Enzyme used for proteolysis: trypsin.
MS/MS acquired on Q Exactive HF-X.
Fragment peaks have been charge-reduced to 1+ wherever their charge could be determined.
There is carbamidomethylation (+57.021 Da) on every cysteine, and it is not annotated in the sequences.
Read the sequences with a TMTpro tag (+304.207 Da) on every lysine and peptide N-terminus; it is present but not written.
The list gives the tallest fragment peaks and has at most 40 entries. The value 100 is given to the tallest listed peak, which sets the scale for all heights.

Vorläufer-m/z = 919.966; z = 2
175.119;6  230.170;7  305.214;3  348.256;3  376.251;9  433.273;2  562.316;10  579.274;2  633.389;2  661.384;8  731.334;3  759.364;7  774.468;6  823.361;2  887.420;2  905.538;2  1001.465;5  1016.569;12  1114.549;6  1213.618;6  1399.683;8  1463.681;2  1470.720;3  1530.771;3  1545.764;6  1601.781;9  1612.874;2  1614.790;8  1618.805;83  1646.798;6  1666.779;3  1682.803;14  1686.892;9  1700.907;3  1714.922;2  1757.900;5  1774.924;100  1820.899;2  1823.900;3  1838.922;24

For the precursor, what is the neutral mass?
1837.917 Da, the result of (m/z minus 1.00728) times 2.

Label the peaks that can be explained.
175.12: y1; 305.21: whole tag; 348.26: a1; 376.25: b1; 433.27: b2; 562.32: b3; 579.27: y5; 633.39: a4; 661.38: b4; 759.36: y7-CH4SO; 774.47: b5; 823.36: y7; 887.42: y8-CH4SO; 1001.47: y9-CH4SO; 1016.57: b7; 1114.55: y10-CH4SO; 1213.62: y11-CH4SO; 1399.68: y13-CH4SO; 1463.68: y13; 1646.80: b13-H2O; 1838.92: precursor

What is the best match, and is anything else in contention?
AGEVLNQPM(ox)MMAAR 90%